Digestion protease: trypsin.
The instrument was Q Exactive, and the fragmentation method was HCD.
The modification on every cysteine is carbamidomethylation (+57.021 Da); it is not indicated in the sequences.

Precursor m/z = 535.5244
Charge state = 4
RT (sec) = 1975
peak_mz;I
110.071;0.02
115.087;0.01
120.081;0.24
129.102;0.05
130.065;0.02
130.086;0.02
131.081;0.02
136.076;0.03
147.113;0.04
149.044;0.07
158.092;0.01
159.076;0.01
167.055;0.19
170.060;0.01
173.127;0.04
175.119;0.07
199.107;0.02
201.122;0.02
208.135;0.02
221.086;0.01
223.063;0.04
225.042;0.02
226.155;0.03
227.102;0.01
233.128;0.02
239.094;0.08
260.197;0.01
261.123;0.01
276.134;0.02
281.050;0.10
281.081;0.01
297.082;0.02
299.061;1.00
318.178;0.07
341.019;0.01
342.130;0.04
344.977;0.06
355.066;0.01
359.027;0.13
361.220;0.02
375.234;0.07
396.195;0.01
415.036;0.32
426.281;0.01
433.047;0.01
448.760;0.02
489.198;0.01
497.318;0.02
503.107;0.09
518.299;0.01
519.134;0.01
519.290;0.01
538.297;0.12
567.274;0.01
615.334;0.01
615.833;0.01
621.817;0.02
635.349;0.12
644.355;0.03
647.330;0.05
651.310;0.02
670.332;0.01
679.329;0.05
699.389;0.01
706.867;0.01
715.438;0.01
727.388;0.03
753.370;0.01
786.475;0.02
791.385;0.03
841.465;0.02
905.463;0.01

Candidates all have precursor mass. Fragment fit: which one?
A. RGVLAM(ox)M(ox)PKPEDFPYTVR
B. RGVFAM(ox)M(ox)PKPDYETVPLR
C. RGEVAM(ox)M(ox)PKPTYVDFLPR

A
Matching b and y ions: 12 for A, 1 for B and 1 for C.

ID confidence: secure, 99%
Ions assigned: 120.081 is imm(F) | 136.076 is imm(Y) | 158.092 is y1-NH3 | 175.119 is y1 | 318.178 is y5++ | 342.130 is int PED | 375.234 is y3 | 396.195 is b7++ | 426.281 is b4 | 489.198 is int PEDF | 497.318 is b5 | 538.297 is y4 | 567.274 is int PKPED | 621.817 is b11++ | 635.349 is y5 | 644.355 is b6 | 670.332 is b12-H2O++ | 679.329 is b12++ | 727.388 is b7-CH4SO | 791.385 is b7